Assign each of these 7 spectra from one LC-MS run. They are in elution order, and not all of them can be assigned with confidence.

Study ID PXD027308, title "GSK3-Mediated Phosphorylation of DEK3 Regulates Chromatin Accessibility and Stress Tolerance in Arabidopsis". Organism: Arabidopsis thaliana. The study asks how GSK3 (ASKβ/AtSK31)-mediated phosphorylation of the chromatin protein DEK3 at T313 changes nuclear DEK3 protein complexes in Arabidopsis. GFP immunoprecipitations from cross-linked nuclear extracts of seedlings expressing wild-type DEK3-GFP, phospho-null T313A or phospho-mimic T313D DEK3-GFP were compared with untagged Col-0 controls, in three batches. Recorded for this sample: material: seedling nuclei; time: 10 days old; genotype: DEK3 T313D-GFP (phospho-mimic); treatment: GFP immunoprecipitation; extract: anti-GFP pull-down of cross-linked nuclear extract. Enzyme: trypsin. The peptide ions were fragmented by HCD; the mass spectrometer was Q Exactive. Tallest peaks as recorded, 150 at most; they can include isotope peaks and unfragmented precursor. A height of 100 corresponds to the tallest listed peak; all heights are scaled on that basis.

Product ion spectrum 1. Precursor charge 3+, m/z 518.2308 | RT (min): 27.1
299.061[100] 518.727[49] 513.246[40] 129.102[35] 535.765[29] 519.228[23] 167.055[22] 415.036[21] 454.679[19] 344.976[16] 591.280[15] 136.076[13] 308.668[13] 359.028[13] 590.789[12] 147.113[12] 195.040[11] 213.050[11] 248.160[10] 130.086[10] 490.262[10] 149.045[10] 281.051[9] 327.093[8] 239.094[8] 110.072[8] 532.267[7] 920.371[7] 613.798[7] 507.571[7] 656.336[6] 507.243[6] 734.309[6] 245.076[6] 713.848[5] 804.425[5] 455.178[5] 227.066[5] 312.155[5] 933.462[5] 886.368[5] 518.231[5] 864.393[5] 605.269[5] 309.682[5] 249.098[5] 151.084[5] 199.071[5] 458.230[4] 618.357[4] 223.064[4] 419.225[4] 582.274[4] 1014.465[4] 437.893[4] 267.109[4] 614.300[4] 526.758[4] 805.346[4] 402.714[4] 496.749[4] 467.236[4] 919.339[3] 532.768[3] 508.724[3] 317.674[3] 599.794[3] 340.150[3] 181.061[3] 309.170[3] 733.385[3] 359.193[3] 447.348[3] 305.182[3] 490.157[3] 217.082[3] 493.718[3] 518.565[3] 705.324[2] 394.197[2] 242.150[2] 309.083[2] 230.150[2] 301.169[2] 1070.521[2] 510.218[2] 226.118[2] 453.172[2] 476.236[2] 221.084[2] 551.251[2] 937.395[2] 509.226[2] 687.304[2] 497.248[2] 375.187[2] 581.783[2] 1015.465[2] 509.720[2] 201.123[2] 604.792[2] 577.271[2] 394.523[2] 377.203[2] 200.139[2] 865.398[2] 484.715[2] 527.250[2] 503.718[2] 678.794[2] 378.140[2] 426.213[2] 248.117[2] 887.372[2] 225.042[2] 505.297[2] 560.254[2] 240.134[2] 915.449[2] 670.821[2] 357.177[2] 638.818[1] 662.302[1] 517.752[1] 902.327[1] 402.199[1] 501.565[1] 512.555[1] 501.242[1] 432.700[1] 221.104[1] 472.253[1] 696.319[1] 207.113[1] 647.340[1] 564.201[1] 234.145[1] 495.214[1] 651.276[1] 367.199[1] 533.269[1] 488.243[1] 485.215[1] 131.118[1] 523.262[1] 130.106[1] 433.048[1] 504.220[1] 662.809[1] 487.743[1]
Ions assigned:
| m/z | ion |
|---|---|
| 147.113 | y1 +K |
| 248.160 | y2 +T |
| 377.203 | y3 +E |
| 505.297 | y4 +K |
| 317.674 | y5 2+ +E |
| 375.187 | y6 2+ +D |
| 864.393 | y7 +D |
| 432.700 | y7 2+ |
| 496.749 | y8 2+ +K |
| 532.267 | y9 2+ +A |
| 613.798 | y10 2+ +Y |
| 670.821 | y11 2+ +N |
| 213.050 | b2 +DN(-17.03) |
| 327.093 | b3 +N |
| 490.157 | b4 +Y |
| 919.339 | b8 |
| 129.102 | y1-H2O |
| 130.086 | y1-NH3 |
| 230.150 | y2-H2O |
| 359.193 | y3-H2O |
| 308.668 | y5-H2O 2+ |
| 487.743 | y8-H2O 2+ |
| 523.262 | y9-H2O 2+ |
| 604.792 | y10-H2O 2+ |
| 662.302 | y11-NH3 2+ |
| 195.040 | b2-H2O |
| 309.083 | b3-H2O |
| 512.555 | precursor-NH3 3+ |
| 518.231 | precursor 3+ |
| 136.076 | Y immonium |
| 130.106 | y1-H2O M+1 |
| 309.170 | y5-H2O 2+ M+1 |
| 488.243 | y8-H2O 2+ M+1 |
| 497.248 | y8 2+ M+1 |
| 518.565 | precursor 3+ M+1 |
| 532.768 | y9 2+ M+1 |
| 533.269 | y9 2+ M+2 |
| 614.300 | y10 2+ M+1 |
| 662.809 | y11-NH3 2+ M+1 |
| 865.398 | y7 M+1 |
Sequences that fit:
#1 DN(-17.03)NYAKDDEKETK 0.65
#2 DNN(-17.03)YAKDDEKETK 0.10
#3 none of these 0.25
The fragments leave the site open.

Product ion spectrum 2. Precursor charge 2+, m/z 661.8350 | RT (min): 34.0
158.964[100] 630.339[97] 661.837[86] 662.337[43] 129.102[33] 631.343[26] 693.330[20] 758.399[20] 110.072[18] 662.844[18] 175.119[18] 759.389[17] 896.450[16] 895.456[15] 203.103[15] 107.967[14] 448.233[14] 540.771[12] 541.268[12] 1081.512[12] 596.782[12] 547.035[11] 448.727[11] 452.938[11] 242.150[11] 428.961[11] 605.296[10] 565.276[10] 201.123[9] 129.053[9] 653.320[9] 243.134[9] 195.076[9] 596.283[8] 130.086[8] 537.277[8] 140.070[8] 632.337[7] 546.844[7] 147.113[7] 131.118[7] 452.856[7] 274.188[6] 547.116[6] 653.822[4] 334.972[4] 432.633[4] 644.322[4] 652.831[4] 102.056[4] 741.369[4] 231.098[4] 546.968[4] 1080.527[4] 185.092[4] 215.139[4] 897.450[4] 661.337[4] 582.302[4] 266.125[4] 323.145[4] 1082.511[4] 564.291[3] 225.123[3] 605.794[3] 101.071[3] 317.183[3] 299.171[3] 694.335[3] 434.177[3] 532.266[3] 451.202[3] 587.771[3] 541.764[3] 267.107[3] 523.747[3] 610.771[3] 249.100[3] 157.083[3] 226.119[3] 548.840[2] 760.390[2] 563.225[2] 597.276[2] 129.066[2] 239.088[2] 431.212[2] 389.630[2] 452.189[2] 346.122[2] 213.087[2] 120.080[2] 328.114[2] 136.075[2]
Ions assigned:
| m/z | ion |
|---|---|
| 175.119 | y1 +R |
| 274.188 | y2 +V |
| 630.339 | y5 +PMQ |
| 758.399 | y6 +Q |
| 895.456 | y7 +H |
| 448.233 | y7 2+ |
| 1081.512 | y9 +GQ(+0.98) |
| 605.296 | y10 2+ +Q |
| 242.150 | b2 +LQ |
| 299.171 | b3 +G |
| 565.276 | b5 +Q(+0.98)H |
| 693.330 | b6 +Q |
| 741.369 | y6-NH3 |
| 596.782 | y10-NH3 2+ |
| 225.123 | b2-NH3 |
| 537.277 | a5 |
| 652.831 | precursor-H2O 2+ |
| 653.320 | precursor-NH3 2+ |
| 661.837 | precursor 2+ |
| 452.189 | QGQ(+0.98)H internal |
| 101.071 | Q immonium |
| 110.072 | H immonium |
| 605.794 | y10 2+ M+1 |
| 631.343 | y5 M+1 |
| 653.822 | precursor-NH3 2+ M+1 |
| 662.337 | precursor 2+ M+1 |
| 662.844 | precursor 2+ M+2 |
| 694.335 | b6 M+1 |
| 1082.511 | y9 M+1 |
Sequences that fit:
#1 LQGQ(+0.98)HQPMQVR 0.70
#2 LQ(+0.98)GQHQPMQVR 0.25
The fragments leave the site open.

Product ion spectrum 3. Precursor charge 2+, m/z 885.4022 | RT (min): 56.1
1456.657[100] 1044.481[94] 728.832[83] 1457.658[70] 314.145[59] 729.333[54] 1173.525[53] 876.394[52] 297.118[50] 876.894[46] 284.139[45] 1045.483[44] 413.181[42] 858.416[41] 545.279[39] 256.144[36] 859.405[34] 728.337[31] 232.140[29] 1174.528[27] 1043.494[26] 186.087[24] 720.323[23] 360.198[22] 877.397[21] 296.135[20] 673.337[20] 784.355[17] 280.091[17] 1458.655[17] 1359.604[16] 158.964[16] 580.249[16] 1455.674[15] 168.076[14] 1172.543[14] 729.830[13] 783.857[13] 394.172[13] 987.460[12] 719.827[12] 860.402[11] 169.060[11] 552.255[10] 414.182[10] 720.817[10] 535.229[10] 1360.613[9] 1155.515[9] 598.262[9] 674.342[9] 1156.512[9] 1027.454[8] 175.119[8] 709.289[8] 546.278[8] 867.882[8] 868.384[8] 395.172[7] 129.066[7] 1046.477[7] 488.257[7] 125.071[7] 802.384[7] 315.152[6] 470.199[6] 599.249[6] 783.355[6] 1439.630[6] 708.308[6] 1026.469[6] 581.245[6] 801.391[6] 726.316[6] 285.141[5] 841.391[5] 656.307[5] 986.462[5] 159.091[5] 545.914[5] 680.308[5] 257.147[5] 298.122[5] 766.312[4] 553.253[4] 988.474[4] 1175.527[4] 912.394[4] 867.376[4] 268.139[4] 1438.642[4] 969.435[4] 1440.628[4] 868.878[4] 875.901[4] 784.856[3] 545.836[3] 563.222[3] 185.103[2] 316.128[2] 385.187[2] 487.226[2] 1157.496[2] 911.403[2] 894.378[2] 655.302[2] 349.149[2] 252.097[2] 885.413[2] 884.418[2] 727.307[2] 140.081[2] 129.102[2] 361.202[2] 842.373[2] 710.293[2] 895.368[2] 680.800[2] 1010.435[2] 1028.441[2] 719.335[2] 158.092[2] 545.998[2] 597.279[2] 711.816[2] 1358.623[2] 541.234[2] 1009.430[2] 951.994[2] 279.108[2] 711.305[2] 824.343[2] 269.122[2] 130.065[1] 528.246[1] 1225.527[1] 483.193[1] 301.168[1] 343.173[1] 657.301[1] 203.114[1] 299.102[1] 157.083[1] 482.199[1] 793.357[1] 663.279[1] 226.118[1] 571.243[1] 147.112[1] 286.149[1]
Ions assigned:
| m/z | ion |
|---|---|
| 175.119 | y1 +R |
| 232.140 | y2 +G |
| 360.198 | y3 +Q |
| 488.257 | y4 +Q |
| 545.279 | y5 +G |
| 673.337 | y6 +Q |
| 801.391 | y7 +Q |
| 858.416 | y8 +G |
| 987.460 | y9 +Q(+0.98) |
| 1044.481 | y10 +G |
| 1173.525 | y11 +E |
| 1359.604 | y12 +W |
| 680.308 | y12 2+ |
| 1456.657 | y13 +P |
| 728.832 | y13 2+ |
| 186.087 | b2 +QG |
| 314.145 | b3 +Q |
| 597.279 | b5 +PW |
| 726.316 | b6 +E |
| 1225.527 | b11 |
| 343.173 | y3-NH3 |
| 528.246 | y5-NH3 |
| 656.307 | y6-NH3 |
| 841.391 | y8-NH3 |
| 1027.454 | y10-NH3 |
| 1155.515 | y11-H2O |
| 1438.642 | y13-H2O |
| 1439.630 | y13-NH3 |
| 719.827 | y13-H2O 2+ |
| 720.323 | y13-NH3 2+ |
| 783.857 | y14-H2O 2+ |
| 168.076 | b2-H2O |
| 169.060 | b2-NH3 |
| 296.135 | b3-H2O |
| 297.118 | b3-NH3 |
| 394.172 | b4-NH3 |
| 580.249 | b5-NH3 |
| 708.308 | b6-H2O |
| 709.289 | b6-NH3 |
| 766.312 | b7-NH3 |
| 894.378 | b8-H2O |
| 158.092 | a2 |
| 286.149 | a3 |
| 876.394 | precursor-H2O 2+ |
| 226.118 | QP internal |
| 256.144 | PW-CO internal |
| 284.139 | PW internal |
| 316.128 | WE internal |
| 395.172 | PWE-H2O internal |
| 413.181 | PWE internal |
| 599.249 | PWEGQ(+0.98) internal |
| 159.091 | W immonium |
| 257.147 | PW-CO internal M+1 |
| 285.141 | PW internal M+1 |
| 298.122 | b3-NH3 M+1 |
| 315.152 | b3 M+1 |
| 361.202 | y3 M+1 |
| 414.182 | PWE internal M+1 |
| 674.342 | y6 M+1 |
| 710.293 | b6-NH3 M+1 |
| 729.333 | y13 2+ M+1 |
| 729.830 | y13 2+ M+2 |
| 784.355 | y14-H2O 2+ M+1 |
| 784.856 | y14-H2O 2+ M+2 |
| 876.894 | precursor-H2O 2+ M+1 |
| 877.397 | precursor-H2O 2+ M+2 |
| 1045.483 | y10 M+1 |
| 1156.512 | y11-H2O M+1 |
| 1174.528 | y11 M+1 |
| 1175.527 | y11 M+2 |
| 1360.613 | y12 M+1 |
| 1440.628 | y13-NH3 M+1 |
| 1457.658 | y13 M+1 |
| 1458.655 | y13 M+2 |
Sequences that fit:
#1 QGQPWEGQ(+0.98)GQQGQQGR 0.75
#2 QGQPWEGQGQ(+0.98)QGQQGR 0.20
The fragments leave the site open.

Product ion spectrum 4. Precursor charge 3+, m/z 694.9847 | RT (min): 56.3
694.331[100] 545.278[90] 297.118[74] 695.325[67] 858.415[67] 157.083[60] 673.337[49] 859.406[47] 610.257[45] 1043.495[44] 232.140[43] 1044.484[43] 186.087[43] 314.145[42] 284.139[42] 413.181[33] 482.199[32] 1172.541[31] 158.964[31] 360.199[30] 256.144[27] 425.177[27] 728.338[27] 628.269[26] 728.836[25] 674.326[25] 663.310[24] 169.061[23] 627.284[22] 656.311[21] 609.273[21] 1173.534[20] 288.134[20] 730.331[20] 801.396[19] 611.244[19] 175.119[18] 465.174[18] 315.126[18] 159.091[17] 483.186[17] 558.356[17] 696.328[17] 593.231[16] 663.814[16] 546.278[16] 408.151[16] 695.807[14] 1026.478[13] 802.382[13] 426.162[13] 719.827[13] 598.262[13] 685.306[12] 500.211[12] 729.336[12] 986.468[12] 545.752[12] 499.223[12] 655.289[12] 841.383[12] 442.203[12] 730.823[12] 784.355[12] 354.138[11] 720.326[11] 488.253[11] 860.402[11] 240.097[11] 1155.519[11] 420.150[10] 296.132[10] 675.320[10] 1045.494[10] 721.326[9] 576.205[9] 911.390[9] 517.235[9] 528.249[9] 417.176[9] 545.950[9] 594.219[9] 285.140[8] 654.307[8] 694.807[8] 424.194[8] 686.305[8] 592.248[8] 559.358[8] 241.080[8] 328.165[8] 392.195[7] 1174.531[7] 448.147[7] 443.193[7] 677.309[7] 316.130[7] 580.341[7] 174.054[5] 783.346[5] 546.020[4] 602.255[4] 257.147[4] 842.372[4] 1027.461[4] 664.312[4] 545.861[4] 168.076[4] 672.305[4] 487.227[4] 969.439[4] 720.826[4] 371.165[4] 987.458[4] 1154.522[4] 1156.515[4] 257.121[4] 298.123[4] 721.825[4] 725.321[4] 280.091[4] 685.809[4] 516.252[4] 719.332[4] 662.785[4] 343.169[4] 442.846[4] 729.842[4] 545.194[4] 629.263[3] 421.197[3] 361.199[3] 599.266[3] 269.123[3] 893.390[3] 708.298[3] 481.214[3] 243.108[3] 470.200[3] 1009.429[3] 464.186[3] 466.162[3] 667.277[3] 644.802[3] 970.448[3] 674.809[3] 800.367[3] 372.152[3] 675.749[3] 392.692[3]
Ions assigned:
| m/z | ion |
|---|---|
| 175.119 | y1 +R |
| 232.140 | y2 +G |
| 360.199 | y3 +Q |
| 488.253 | y4 +Q |
| 545.278 | y5 +G |
| 673.337 | y6 +Q |
| 801.396 | y7 +Q |
| 858.415 | y8 +G |
| 986.468 | y9 +Q |
| 1043.495 | y10 +G |
| 1172.541 | y11 +E |
| 728.338 | y13 2+ +PW |
| 186.087 | b2 +QG |
| 314.145 | b3 +Q |
| 442.203 | b4 +Q |
| 499.223 | b5 +G |
| 628.269 | b6 +Q(+0.98) |
| 725.321 | b7 +P |
| 911.390 | b8 +W |
| 343.169 | y3-NH3 |
| 528.249 | y5-NH3 |
| 656.311 | y6-NH3 |
| 841.383 | y8-NH3 |
| 421.197 | y8-NH3 2+ |
| 969.439 | y9-NH3 |
| 1026.478 | y10-NH3 |
| 1154.522 | y11-H2O |
| 1155.519 | y11-NH3 |
| 719.332 | y13-H2O 2+ |
| 719.827 | y13-NH3 2+ |
| 168.076 | b2-H2O |
| 169.061 | b2-NH3 |
| 296.132 | b3-H2O |
| 297.118 | b3-NH3 |
| 424.194 | b4-H2O |
| 425.177 | b4-NH3 |
| 481.214 | b5-H2O |
| 482.199 | b5-NH3 |
| 610.257 | b6-H2O |
| 611.244 | b6-NH3 |
| 708.298 | b7-NH3 |
| 893.390 | b8-H2O |
| 243.108 | GQG internal |
| 256.144 | PW-CO internal |
| 257.121 | QQ internal |
| 284.139 | PW internal |
| 288.134 | WE-CO internal |
| 316.130 | WE internal |
| 371.165 | GQQG internal |
| 372.152 | EGQG internal |
| 413.181 | Q(+0.98)PW internal |
| 470.200 | GQ(+0.98)PW internal |
| 598.262 | PWEGQ internal |
| 159.091 | W immonium |
| 257.147 | PW-CO internal M+1 |
| 285.140 | PW internal M+1 |
| 298.123 | b3-NH3 M+1 |
| 361.199 | y3 M+1 |
| 599.266 | PWEGQ internal M+1 |
| 720.326 | y13-NH3 2+ M+1 |
| 720.826 | y13-NH3 2+ M+2 |
| 728.836 | y13 2+ M+1 |
| 729.336 | y13 2+ M+2 |
| 729.842 | y13 2+ M+3 |
| 970.448 | y9-NH3 M+1 |
| 1156.515 | y11-NH3 M+1 |
| 1173.534 | y11 M+1 |
| 1174.531 | y11 M+2 |
Sequences that fit:
#1 QGQQGQ(+0.98)PWEGQGQQGQQGR 0.45
#2 QGQQ(+0.98)GQPWEGQGQQGQQGR 0.30
#3 QGQQGQPWEGQGQQGQQGR via the M+1 peak 0.10
#4 QGQ(+0.98)QGQPWEGQGQQGQQGR 0.05

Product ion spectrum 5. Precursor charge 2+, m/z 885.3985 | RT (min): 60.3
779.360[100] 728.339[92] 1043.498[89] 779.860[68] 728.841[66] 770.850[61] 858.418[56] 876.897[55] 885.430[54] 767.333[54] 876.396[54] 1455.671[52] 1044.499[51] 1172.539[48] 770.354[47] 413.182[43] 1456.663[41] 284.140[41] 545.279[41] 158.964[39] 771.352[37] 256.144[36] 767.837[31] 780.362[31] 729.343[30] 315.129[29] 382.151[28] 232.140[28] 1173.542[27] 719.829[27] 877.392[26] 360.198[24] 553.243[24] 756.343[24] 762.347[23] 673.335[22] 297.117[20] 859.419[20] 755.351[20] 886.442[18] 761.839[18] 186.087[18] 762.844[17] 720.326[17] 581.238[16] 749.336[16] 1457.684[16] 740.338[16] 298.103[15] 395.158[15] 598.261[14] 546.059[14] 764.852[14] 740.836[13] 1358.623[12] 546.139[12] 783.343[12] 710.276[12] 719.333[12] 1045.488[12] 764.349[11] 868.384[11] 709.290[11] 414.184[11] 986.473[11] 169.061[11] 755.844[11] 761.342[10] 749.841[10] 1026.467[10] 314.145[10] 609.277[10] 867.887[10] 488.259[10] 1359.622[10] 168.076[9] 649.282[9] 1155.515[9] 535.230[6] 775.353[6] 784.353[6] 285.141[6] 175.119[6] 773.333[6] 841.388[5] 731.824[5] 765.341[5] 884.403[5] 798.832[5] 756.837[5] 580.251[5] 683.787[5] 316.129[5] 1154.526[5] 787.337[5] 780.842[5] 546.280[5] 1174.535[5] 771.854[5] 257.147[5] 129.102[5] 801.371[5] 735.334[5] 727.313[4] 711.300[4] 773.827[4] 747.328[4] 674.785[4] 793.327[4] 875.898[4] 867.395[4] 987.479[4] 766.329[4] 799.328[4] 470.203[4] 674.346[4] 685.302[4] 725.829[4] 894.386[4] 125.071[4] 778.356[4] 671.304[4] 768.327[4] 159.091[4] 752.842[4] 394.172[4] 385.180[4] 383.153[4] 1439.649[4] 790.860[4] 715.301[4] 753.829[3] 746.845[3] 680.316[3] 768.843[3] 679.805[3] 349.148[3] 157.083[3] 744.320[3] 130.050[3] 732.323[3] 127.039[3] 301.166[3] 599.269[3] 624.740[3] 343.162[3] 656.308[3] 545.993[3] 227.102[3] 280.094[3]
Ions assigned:
| m/z | ion |
|---|---|
| 175.119 | y1 +R |
| 232.140 | y2 +G |
| 360.198 | y3 +Q |
| 488.259 | y4 +Q |
| 545.279 | y5 +G |
| 673.335 | y6 +Q |
| 858.418 | y8 +GQ |
| 986.473 | y9 +Q |
| 1043.498 | y10 +G |
| 1172.539 | y11 +E |
| 1358.623 | y12 +W |
| 1455.671 | y13 +P |
| 728.339 | y13 2+ |
| 186.087 | b2 +QG |
| 315.129 | b3 +Q(+0.98) |
| 598.261 | b5 +PW |
| 656.308 | y6-NH3 |
| 841.388 | y8-NH3 |
| 1026.467 | y10-NH3 |
| 1154.526 | y11-H2O |
| 1155.515 | y11-NH3 |
| 671.304 | y12-NH3 2+ |
| 719.333 | y13-H2O 2+ |
| 719.829 | y13-NH3 2+ |
| 168.076 | b2-H2O |
| 169.061 | b2-NH3 |
| 297.117 | b3-H2O |
| 298.103 | b3-NH3 |
| 394.172 | b4-H2O |
| 395.158 | b4-NH3 |
| 580.251 | b5-H2O |
| 581.238 | b5-NH3 |
| 709.290 | b6-H2O |
| 710.276 | b6-NH3 |
| 876.396 | precursor-H2O 2+ |
| 227.102 | Q(+0.98)P internal |
| 256.144 | PW-CO internal |
| 284.140 | PW internal |
| 314.145 | QGQ internal |
| 316.129 | WE internal |
| 413.182 | Q(+0.98)PW internal |
| 470.203 | GQ(+0.98)PW internal |
| 159.091 | W immonium |
| 257.147 | PW-CO internal M+1 |
| 285.141 | PW internal M+1 |
| 414.184 | Q(+0.98)PW internal M+1 |
| 599.269 | b5 M+1 |
| 720.326 | y13-NH3 2+ M+1 |
| 728.841 | y13 2+ M+1 |
| 729.343 | y13 2+ M+2 |
| 859.419 | y8 M+1 |
| 876.897 | precursor-H2O 2+ M+1 |
| 877.392 | precursor-H2O 2+ M+2 |
| 987.479 | y9 M+1 |
| 1044.499 | y10 M+1 |
| 1173.542 | y11 M+1 |
| 1174.535 | y11 M+2 |
| 1359.622 | y12 M+1 |
| 1456.663 | y13 M+1 |
Sequences that fit:
#1 QGQ(+0.98)PWEGQGQQGQQGR 0.99
Elemental formula: C72H108N26O27
Mass error: -3.0 ppm

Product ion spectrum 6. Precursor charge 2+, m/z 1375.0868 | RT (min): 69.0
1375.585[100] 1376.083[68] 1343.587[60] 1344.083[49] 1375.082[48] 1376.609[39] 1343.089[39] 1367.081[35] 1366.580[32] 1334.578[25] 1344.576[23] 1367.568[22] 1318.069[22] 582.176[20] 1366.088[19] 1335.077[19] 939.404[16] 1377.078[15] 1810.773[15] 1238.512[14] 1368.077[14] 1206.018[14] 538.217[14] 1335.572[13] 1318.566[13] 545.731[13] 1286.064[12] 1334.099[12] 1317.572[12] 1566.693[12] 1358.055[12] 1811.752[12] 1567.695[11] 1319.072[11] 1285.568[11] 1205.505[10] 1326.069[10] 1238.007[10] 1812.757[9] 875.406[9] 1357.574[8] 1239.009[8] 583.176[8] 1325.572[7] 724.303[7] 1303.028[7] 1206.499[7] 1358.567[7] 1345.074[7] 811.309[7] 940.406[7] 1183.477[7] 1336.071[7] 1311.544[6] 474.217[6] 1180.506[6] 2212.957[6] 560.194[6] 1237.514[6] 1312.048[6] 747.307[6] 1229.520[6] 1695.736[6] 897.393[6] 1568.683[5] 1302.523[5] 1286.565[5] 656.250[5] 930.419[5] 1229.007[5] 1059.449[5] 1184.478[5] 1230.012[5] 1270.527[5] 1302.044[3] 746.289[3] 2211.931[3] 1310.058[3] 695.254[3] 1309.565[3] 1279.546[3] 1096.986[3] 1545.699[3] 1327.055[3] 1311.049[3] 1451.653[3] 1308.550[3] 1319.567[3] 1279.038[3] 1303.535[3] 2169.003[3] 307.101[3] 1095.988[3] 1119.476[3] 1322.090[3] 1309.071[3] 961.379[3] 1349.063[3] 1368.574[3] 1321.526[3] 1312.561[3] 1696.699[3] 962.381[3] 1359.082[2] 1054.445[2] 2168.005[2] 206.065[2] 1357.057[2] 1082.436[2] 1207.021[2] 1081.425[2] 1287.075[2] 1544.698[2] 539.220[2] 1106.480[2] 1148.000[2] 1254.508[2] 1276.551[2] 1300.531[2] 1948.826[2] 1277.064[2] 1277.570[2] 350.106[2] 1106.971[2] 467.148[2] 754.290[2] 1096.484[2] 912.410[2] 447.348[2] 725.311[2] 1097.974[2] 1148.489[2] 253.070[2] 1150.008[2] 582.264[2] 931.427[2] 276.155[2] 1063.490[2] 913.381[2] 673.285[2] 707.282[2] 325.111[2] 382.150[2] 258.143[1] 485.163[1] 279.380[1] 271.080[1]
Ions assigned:
| m/z | ion |
|---|---|
| 276.155 | y2 +EK |
| 538.217 | y4 +M(+15.99)D |
| 754.290 | y6 +TD |
| 811.309 | y7 +G |
| 939.404 | y8 +K |
| 1054.445 | y9 +D |
| 1183.477 | y10 +E |
| 2168.005 | y19 |
| 467.148 | b5 |
| 582.176 | b6 +D |
| 695.254 | b7 +I |
| 1081.425 | b10 +KEE |
| 1451.653 | b14 |
| 1566.693 | b15 +D |
| 1695.736 | b16 +E |
| 1810.773 | b17 +D |
| 2211.931 | b21 |
| 1106.480 | b21 2+ |
| 1237.514 | b23 2+ +M(+15.99)D |
| 1302.044 | b24 2+ +E |
| 258.143 | y2-H2O |
| 474.217 | y4-CH4SO |
| 875.406 | y8-CH4SO |
| 1119.476 | y10-CH4SO |
| 747.307 | y13-NH3 2+ |
| 1334.578 | b13-H2O |
| 1097.974 | b21-NH3 2+ |
| 1229.007 | b23-NH3 2+ |
| 1343.089 | precursor-CH4SO 2+ |
| 1366.088 | precursor-H2O 2+ |
| 1375.082 | precursor 2+ |
| 539.220 | y4 M+1 |
| 583.176 | b6 M+1 |
| 940.406 | y8 M+1 |
| 1082.436 | b10 M+1 |
| 1184.478 | y10 M+1 |
| 1238.007 | b23 2+ M+1 |
| 1238.512 | b23 2+ M+2 |
| 1239.009 | b23 2+ M+3 |
| 1335.572 | b13-H2O M+1 |
| 1343.587 | precursor-CH4SO 2+ M+1 |
| 1344.083 | precursor-CH4SO 2+ M+2 |
| 1344.576 | precursor-CH4SO 2+ M+3 |
| 1366.580 | precursor-H2O 2+ M+1 |
| 1367.081 | precursor-H2O 2+ M+2 |
| 1375.585 | precursor 2+ M+1 |
| 1376.083 | precursor 2+ M+2 |
| 1567.695 | b15 M+1 |
| 2169.003 | y19 M+1 |
Sequences that fit:
#1 DGNTGDIKEEGTLVDEDKGTDM(+15.99)DEK with a sodium ion in place of a proton (+21.982 Da) (unlocalised) 0.90

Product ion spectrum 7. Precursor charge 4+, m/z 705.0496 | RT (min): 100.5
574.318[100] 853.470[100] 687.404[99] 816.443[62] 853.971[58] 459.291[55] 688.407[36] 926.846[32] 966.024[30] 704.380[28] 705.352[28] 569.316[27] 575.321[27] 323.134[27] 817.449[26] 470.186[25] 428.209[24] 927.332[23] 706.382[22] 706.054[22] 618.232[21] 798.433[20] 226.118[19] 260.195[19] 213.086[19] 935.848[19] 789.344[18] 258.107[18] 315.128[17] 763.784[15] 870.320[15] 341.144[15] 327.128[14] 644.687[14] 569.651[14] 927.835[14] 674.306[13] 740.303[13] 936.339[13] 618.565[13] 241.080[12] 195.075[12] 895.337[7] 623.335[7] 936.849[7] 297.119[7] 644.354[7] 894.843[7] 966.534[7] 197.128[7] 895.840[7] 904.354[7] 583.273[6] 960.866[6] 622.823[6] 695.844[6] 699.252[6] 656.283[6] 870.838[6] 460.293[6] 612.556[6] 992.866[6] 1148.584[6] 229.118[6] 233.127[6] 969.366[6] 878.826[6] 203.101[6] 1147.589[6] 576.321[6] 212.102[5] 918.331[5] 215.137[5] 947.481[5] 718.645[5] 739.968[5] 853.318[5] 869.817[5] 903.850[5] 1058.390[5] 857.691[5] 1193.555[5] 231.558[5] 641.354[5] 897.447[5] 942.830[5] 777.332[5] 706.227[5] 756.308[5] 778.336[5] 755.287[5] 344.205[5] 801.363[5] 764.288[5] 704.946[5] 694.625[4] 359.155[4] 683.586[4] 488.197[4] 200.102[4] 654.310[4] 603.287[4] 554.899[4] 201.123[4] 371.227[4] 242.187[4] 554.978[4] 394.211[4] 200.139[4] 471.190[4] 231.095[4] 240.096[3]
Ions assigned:
| m/z | ion |
|---|---|
| 260.195 | y2 +IK |
| 459.291 | y4 +AQ |
| 574.318 | y5 +D |
| 687.404 | y6 +I |
| 344.205 | y6 2+ |
| 816.443 | y7 +E |
| 947.481 | y8 +M |
| 656.283 | y11 2+ +PD(+37.95)N |
| 777.332 | y20 3+ |
| 231.095 | b2 +ET |
| 359.155 | b3 +Q |
| 488.197 | b4 +E |
| 878.826 | b15 2+ |
| 935.848 | b16 2+ +N |
| 242.187 | y2-H2O |
| 371.227 | y3-NH3 |
| 798.433 | y7-H2O |
| 213.086 | b2-H2O |
| 341.144 | b3-H2O |
| 470.186 | b4-H2O |
| 583.273 | b5-H2O |
| 654.310 | b6-H2O |
| 869.817 | b15-H2O 2+ |
| 870.320 | b15-NH3 2+ |
| 926.846 | b16-H2O 2+ |
| 927.332 | b16-NH3 2+ |
| 203.101 | a2 |
| 200.102 | AQ internal |
| 200.139 | AK internal |
| 201.123 | ID-CO internal |
| 229.118 | ID internal |
| 240.096 | QE-H2O internal |
| 258.107 | QE internal |
| 315.128 | DAQ internal |
| 428.209 | IDAQ internal |
| 460.293 | y4 M+1 |
| 471.190 | b4-H2O M+1 |
| 575.321 | y5 M+1 |
| 576.321 | y5 M+2 |
| 688.407 | y6 M+1 |
| 817.449 | y7 M+1 |
| 927.835 | b16-NH3 2+ M+1 |
Sequences that fit:
#1 ETQELAKDEDM(+15.99)AEPDNMEIDAQIK with a calcium ion in place of two protons (+37.947 Da); the site is not settled 0.90